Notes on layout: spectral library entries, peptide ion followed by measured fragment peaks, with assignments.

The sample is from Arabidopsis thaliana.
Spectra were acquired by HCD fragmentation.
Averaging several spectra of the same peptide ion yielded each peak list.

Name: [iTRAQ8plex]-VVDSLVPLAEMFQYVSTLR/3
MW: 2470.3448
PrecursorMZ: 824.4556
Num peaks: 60
104.0523 6 imm. M
136.0750 10 imm. Y
139.0861 4
141.0932 7
143.0998 6
145.1007 8
147.1088 5
158.0919 8 y1-NH3
165.1017 8
175.1182 44 y1
183.1485 88 int. PL-CO
185.1279 5 int. LA
187.1433 6 int. TL-CO
201.0861 15 int. AE
201.1834 6
203.1826 3
211.1433 61 int. PL
215.1385 4 int. TL
219.1943 6
235.1433 7 int. YV-CO
247.1071 5
251.1204 9
261.0891 5 int. EM
263.1379 4 int. YV
264.1329 7 int. QY-CO
270.1441 4
271.1759 11 y2-NH3
276.1330 29 int. FQ
282.1802 43 int. PLA
284.1234 5
284.1589 4
288.2020 10 y2
292.1287 7 int. QY
305.2089 12 cleaved tag
314.1690 7 int. LAE
332.1263 7 int. AEM
376.2814 14 a1
383.2281 10
389.2498 10 y3
404.2763 100 b1
407.1737 9 int. MFQ
411.2223 30 int. PLAE
439.1953 8 int. FQY
466.2639 4
476.2808 26 y4
503.3447 31 b2
575.3481 16 y5
618.3711 67 b3
677.4099 10 a4
687.3926 48 b4-H2O
705.4033 74 b4
738.4129 24 y6
790.4929 21 a5
800.4766 31 b5-H2O
818.4865 61 b5
866.4699 17 y7
889.5633 6 a6
917.5565 50 b6
1013.5406 20 y8
1144.5748 9 y9
Chance of being right: 0.99

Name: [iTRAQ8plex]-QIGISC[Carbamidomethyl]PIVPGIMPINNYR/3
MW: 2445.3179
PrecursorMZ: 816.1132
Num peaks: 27
103.0620 13
106.7987 22
109.5153 24
109.5234 25
109.5726 24
133.0426 17 imm. C(cam)
136.0751 32 imm. Y
140.6975 20
155.0810 67 int. PG
171.1302 23
171.1640 23
175.1183 33 y1
183.1486 99 int. PI-CO
201.1837 22
211.1443 27 int. PI
268.1648 49 int. PGI
302.1888 24
433.2669 98 b1
546.3526 44 b2
603.3717 100 b3
716.4608 43 b4
776.4062 63 y6
785.4755 32 b5-H2O
803.4845 22 b5
907.4375 28 y7
963.5189 30 b6
1174.5964 58 y10
Chance of being right: 0.99

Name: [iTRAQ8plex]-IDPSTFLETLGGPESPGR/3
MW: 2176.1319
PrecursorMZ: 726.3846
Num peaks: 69
106.7549 15
106.7877 9
109.3003 8
109.3665 13
109.5192 10
109.5324 34
109.5483 11
109.5995 11
136.0752 18
140.6643 11
140.6887 24
140.7118 16
141.0935 9
145.0991 15
146.6389 8
155.0805 10
157.6606 8
166.7921 8
171.0927 8
171.1585 20
175.1171 24 y1
183.1461 8
183.7181 9
183.7558 28
183.7923 9
192.8799 8
197.2893 9
201.1831 17
203.0179 10
213.0864 14
215.1379 12
219.1943 11
250.1128 18
264.2773 9
305.2064 15 cleaved tag
311.3593 8
312.1668 17 y3-NH3
314.9884 7
326.1728 9
329.1901 17 y3
358.6634 10
359.9597 9
360.0607 17
360.1157 7
360.1601 53
360.2609 17
366.6109 8
398.2269 8
399.2050 9
416.2240 27 y4
418.2924 38 b1
445.4746 9
451.3104 12
533.3175 100 b2
562.3817 8
562.7457 24
642.3187 11 y6
654.3436 9
684.3803 10
699.3354 17 y7
756.3585 55 y8
800.4382 29 b5-H2O
818.4437 21 b5
869.4161 9
1075.9099 8
1379.5930 10
1569.0139 9
1911.4004 9
1917.4203 13
Chance of being right: 0.99

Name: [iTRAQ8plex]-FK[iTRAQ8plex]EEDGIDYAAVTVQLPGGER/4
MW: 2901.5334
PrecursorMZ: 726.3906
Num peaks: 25
110.0711 20
136.0754 88 imm. Y
141.0933 11
143.0996 11
155.0808 10 int. PG
173.1280 22 int. VT-CO
175.1185 33 y1
201.1231 14 int. VT
201.1838 36
203.1832 24
205.1904 11
219.1942 26
221.1942 15
305.2089 11 cleaved tag
452.2757 15 b1
498.2287 24 y5-NH3
507.3087 13 b3(2+)
515.2563 72 y5
571.8314 12 b4(2+)
628.3399 19 y6
629.3457 39 b5(2+)
657.8568 30 b6(2+)
756.4006 26 y7
771.9134 100 b8(2+)
853.4424 24 b9(2+)
Chance of being right: 0.99